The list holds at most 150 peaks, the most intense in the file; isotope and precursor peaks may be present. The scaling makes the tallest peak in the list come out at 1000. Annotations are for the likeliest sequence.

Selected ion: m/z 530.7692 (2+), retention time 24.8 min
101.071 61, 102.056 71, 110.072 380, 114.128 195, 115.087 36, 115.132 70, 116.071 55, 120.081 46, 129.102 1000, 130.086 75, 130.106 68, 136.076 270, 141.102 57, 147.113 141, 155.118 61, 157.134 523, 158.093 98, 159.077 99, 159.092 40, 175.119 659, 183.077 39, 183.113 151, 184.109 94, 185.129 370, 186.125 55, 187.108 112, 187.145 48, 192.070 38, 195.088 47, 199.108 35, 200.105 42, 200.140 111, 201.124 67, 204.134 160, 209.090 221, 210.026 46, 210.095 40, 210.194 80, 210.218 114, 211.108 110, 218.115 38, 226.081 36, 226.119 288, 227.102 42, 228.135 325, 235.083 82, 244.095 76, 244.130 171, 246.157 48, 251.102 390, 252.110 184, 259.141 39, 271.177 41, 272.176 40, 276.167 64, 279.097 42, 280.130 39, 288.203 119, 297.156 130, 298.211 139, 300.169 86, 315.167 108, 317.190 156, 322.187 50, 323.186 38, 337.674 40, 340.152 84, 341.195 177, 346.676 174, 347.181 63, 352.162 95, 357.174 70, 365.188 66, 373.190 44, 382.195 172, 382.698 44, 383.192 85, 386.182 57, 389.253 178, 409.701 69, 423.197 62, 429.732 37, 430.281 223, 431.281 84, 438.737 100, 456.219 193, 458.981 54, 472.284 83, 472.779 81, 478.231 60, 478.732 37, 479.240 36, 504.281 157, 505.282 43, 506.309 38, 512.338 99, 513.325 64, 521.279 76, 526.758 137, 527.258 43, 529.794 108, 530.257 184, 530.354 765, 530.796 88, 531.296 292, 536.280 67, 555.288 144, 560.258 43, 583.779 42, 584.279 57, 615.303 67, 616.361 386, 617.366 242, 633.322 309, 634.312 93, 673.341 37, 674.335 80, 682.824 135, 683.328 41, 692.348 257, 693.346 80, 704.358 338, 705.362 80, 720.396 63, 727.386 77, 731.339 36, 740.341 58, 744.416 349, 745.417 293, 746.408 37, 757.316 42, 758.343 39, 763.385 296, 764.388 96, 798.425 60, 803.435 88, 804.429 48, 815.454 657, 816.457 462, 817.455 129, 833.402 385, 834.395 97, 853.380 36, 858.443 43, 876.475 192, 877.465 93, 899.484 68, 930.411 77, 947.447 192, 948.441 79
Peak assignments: 102.056 imm(E), 158.093 y1-NH3, 175.119 y1, 200.140 a2, 211.108 b2-NH3, 228.135 b2, 244.130 y4-NH3++, 259.141 y2-NH3, 276.167 y2, 340.152 b3-NH3, 357.174 b3, 389.253 y3, 504.281 y4, 505.282 y4 isotope, 615.303 y5-H2O, 633.322 y5, 704.358 y6, 705.362 y6 isotope, 833.402 y7, 930.411 y8-NH3, 947.447 y8
Candidates, best first:
#1 LNEAEDLTR - 99%
Modified residues: none; Mass error: +4.0 ppm; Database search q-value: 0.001; Precursor neutral mass: 1059.524 Da; Stretches of unproven order: none

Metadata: Protein digestion was performed with trypsin. Note that the instrument was Q Exactive HF.